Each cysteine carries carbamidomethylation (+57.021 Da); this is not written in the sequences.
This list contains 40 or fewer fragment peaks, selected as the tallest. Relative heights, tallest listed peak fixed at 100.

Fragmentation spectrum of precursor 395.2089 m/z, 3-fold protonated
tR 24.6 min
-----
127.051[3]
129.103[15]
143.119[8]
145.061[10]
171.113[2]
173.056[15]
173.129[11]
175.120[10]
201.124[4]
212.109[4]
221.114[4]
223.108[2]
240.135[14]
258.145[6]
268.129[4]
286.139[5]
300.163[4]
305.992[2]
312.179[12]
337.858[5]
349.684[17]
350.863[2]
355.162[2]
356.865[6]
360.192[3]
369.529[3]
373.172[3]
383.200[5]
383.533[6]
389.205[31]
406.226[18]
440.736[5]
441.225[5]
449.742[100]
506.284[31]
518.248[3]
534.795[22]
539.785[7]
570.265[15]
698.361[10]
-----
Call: N(+0.98)GLSLKEEHR, probability 0.99
PTMs: deamidation on N1
Molecular formula: C49H82N16O18
Calculated monoisotopic mass: 1182.5993 Da
Mass error: +4.7 ppm
Explained intensity: 85%
Cleavages seen: 9 of 9
Precursor neutral mass: 1182.605 Da
Identified fragments:
-----
127.051[3] ?
129.103[15] ?
143.119[8] int(GL-CO)
145.061[10] a2
171.113[2] int(GL)
173.056[15] b2
173.129[11] int(LS-CO)
175.120[10] y1
201.124[4] int(LS)
212.109[4] y3-H2O^2
221.114[4] y3^2
223.108[2] ?
240.135[14] ?
258.145[6] a3
268.129[4] b3-H2O
286.139[5] b3
300.163[4] y7^3
305.992[2] ?
312.179[12] y2
337.858[5] y8^3
349.684[17] y5^2
350.863[2] ?
355.162[2] b4-H2O
356.865[6] y9^3
360.192[3] ?
369.529[3] ?
373.172[3] b4
383.200[5] ?
383.533[6] ?
389.205[31] precursor-H2O^3
406.226[18] y6^2
440.736[5] y7-H2O^2
441.225[5] y3
449.742[100] y7^2
506.284[31] y8^2
518.248[3] ?
534.795[22] y9^2
539.785[7] ?
570.265[15] y4
698.361[10] y5
-----

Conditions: The sample was prepared from Homo sapiens. Enzymatic digestion was performed using trypsin. These are HCD spectra.